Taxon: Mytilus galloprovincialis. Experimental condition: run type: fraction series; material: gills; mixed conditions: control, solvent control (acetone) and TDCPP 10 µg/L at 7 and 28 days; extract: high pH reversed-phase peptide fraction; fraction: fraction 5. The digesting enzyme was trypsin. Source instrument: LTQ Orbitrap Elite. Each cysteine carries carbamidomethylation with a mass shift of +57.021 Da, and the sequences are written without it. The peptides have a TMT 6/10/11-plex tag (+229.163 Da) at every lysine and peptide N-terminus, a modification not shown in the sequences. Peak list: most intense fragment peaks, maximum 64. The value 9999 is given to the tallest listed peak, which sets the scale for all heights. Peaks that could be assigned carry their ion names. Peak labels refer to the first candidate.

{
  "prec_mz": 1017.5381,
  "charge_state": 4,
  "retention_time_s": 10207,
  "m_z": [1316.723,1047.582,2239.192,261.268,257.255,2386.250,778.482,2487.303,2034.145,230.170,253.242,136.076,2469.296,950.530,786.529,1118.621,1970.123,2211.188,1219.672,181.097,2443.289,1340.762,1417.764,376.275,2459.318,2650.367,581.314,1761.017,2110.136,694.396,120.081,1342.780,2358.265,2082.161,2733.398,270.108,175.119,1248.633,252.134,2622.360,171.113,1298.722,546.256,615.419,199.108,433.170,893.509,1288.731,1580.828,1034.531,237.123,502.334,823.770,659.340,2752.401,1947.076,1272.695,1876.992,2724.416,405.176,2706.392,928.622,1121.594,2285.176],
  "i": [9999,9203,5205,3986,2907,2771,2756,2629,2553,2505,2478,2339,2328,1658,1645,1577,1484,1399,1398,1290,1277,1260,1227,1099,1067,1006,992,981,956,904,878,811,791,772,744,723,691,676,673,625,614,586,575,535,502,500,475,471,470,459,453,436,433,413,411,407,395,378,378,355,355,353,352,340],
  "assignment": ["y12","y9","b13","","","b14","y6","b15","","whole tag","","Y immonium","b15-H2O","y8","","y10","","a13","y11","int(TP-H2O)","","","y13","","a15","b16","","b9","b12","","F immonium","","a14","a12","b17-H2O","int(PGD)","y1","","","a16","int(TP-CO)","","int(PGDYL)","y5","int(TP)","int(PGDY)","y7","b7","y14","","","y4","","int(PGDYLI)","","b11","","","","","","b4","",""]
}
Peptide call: VKLECAEKDEGYEFTYTPTAPGDYLITIR
Reliability: confident
Modifications: only the fixed ones
Elemental formula: C176[13C]12H291N38[15N]3O56S
Monoisotopic mass: 4066.1218 Da
Cleavages seen: 19 of 28
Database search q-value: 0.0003
Source protein: Calponin-homology (CH) domain-containing protein (MGAL_10B092334B, A0A8B6CEG0)
Protein positions: 2556-2584
Protein's organism: Mytilus galloprovincialis
Measured neutral mass: 4066.123 Da